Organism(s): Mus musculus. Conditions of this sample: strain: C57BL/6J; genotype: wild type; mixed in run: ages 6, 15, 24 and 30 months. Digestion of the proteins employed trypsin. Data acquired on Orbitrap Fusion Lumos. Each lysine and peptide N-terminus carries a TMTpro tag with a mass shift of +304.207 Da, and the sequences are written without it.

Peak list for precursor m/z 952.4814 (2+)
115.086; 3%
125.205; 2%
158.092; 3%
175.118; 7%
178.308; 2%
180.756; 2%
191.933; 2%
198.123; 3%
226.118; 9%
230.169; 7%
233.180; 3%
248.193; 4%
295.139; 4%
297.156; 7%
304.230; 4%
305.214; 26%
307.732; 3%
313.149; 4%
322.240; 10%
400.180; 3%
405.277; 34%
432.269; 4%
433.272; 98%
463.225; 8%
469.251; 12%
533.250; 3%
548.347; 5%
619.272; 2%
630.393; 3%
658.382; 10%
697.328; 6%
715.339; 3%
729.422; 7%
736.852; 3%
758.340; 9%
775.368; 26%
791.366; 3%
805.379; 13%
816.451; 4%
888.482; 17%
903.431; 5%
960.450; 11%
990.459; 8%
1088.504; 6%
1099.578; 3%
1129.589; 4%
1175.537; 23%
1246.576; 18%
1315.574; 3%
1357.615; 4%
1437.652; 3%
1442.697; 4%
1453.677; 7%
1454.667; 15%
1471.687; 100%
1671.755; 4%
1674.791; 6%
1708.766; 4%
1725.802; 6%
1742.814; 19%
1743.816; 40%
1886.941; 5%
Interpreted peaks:
* 158.09 = y(1)-NH3
* 175.12 = y(1)
* 198.12 = int PQ-CO
* 226.12 = int PQ
* 295.14 = int QPS-H2O
* 297.16 = int PQA
* 305.21 = whole tag
* 313.15 = int QPS
* 400.18 = int PSQS
* 405.28 = a(1)
* 433.27 = b(1)
* 463.23 = y(5)
* 630.39 = a(3)
* 658.38 = b(3)
* 729.42 = b(4)
* 758.34 = y(8)-NH3
* 775.37 = y(8)
* 816.45 = b(5)
* 903.43 = y(9)
* 960.45 = y(10)
* 1088.50 = y(11)
* 1129.59 = b(8)
* 1175.54 = y(12)
* 1246.58 = y(13)
* 1357.62 = y(14)-NH3
* 1453.68 = y(15)-H2O
* 1454.67 = y(15)-NH3
* 1471.69 = y(15)
Sequences that fit:
* QPQASQGQPSQSGSGR - confident, 99%
Mods: only the fixed ones
Calculated mass: 1902.9469 Da
Matched intensity: 68%
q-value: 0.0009
Taxon: Mus musculus
Precursor neutral mass: 1902.948 Da
Residues the ladder does not order: P2-Q3, P9-Q11, S12-G15